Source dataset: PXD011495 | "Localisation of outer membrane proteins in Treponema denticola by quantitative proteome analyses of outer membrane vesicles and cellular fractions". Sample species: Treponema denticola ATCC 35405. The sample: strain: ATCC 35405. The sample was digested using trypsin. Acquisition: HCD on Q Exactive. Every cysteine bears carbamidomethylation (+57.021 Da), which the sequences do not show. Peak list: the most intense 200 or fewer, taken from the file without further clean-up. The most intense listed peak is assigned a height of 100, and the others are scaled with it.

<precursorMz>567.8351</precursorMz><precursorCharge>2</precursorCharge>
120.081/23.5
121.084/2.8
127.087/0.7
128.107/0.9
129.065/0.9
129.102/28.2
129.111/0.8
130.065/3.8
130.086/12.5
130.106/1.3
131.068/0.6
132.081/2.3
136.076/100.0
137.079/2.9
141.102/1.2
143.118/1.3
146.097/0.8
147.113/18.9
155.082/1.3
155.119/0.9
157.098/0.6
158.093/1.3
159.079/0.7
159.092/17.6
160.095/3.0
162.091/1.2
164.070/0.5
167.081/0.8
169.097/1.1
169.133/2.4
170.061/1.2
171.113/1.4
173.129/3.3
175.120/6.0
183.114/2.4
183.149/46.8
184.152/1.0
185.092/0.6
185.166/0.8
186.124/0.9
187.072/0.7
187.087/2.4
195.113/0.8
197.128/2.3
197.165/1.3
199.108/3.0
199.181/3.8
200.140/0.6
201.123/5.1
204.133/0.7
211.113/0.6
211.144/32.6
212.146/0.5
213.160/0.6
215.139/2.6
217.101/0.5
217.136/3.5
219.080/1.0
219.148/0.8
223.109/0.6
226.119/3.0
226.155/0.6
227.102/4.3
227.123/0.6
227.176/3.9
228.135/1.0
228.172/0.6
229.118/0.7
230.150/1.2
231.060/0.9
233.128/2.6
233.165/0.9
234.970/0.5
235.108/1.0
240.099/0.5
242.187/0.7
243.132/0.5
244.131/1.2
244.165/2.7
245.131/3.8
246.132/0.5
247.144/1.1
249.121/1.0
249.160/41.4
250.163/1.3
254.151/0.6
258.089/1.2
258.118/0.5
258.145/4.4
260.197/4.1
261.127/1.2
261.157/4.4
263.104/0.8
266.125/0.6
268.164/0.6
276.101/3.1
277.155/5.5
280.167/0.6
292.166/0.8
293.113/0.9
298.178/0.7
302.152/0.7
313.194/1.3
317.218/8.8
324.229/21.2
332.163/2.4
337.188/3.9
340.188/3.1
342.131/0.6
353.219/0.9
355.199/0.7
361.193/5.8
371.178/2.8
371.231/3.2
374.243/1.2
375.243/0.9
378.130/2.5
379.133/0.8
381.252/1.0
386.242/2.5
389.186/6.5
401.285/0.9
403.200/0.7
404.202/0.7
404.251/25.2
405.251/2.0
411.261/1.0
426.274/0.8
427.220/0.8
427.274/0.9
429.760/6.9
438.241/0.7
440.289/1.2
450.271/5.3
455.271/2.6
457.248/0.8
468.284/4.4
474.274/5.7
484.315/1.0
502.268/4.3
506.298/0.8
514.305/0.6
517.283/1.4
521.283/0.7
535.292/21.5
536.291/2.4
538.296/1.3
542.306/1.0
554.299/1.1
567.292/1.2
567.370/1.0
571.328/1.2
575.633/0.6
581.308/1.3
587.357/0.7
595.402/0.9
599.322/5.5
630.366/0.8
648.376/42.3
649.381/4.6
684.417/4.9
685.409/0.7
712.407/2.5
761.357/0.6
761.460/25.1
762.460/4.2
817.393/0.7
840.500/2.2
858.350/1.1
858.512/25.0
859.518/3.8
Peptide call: IYPLLMSGIK
Match probability: 99%
Could also be: -
PTMs: none; Monoisotopic mass: 1133.6519 Da; Precursor mass error: +3.3 ppm; Matched intensity: 70%; Protein match: phosphoserine phosphatase (TDE_1977, Q73L88); Neutral mass: 1133.656 Da; Residues whose order the peaks leave open: I1-Y2
Annotation: 129.102 y1-H2O, 130.086 y1-NH3, 136.076 imm Y, 137.079 imm Y 13C, 143.118 int(GI-CO), 147.113 y1, 171.113 int(GI), 183.149 int(PL-CO), 184.152 int(PL-CO) 13C, 199.181 int(LL-CO), 211.144 int(PL), 212.146 int(PL) 13C, 217.136 int(LM-CO), 219.080 int(MS), 227.176 int(LL), 242.187 y2-H2O, 245.131 int(LM), 246.132 int(LM) 13C, 249.160 a2, 250.163 a2 13C, 258.089 int(MSG-H2O), 258.145 int(SGI), 260.197 y2, 276.101 int(MSG), 277.155 b2, 317.218 y3, 324.229 int(PLL), 332.163 int(LMS), 386.242 y4-H2O, 389.186 int(LMSG), 404.251 y4, 405.251 y4 13C, 429.760 y8^2, 455.271 int(PLLM), 517.283 y5-H2O, 535.292 y5, 536.291 y5 13C, 599.322 int(PLLMSG), 630.366 y6-H2O, 648.376 y6, 649.381 y6 13C, 761.460 y7, 762.460 y7 13C, 840.500 y8-H2O, 858.512 y8, 859.518 y8 13C